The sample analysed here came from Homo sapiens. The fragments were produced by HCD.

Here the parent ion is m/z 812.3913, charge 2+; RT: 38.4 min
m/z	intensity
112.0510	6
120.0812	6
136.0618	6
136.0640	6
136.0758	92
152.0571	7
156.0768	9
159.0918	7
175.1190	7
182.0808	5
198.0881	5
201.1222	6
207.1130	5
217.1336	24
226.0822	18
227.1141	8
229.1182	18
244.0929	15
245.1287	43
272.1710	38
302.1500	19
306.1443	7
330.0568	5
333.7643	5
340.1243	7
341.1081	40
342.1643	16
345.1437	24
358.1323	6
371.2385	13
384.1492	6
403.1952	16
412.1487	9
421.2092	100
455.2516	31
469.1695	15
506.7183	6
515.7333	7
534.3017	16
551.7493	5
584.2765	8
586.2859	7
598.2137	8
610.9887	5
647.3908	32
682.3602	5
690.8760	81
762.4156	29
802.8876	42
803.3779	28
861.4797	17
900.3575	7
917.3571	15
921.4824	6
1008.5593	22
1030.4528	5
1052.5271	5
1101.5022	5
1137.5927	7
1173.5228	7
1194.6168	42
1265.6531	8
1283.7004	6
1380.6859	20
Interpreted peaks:
175.1190  y1
272.1710  y2
371.2385  y3
534.3017  y4
647.3908  y5
762.4156  y6
861.4797  y7
1008.5593  y8
1137.5927  y9
1194.6168  y10
1265.6531  y11
1380.6859  y12
358.1323  b3
226.0822  b2-17
340.1243  b3-18
341.1081  b3-17
412.1487  b4-17
469.1695  b5-17
598.2137  b6-17
802.8876  prec-18^2
803.3779  prec-17^2
201.1222  int DL-28
229.1182  int DL
244.0929  int DAG
120.0812  immonium F
136.0758  immonium Y
Best candidate: QNDAGEFVDLYVPR picked at isotope +1 0.85
Modified residues: none
Elemental formula: C72H107N19O24
Share of listed intensity explained: 51%
Backbone bonds with an ion: 12 of 13
Protein's organism: Homo sapiens
Measured neutral mass: 1622.768 Da (M+1 peak)
Residues the ladder does not order: Q1-N2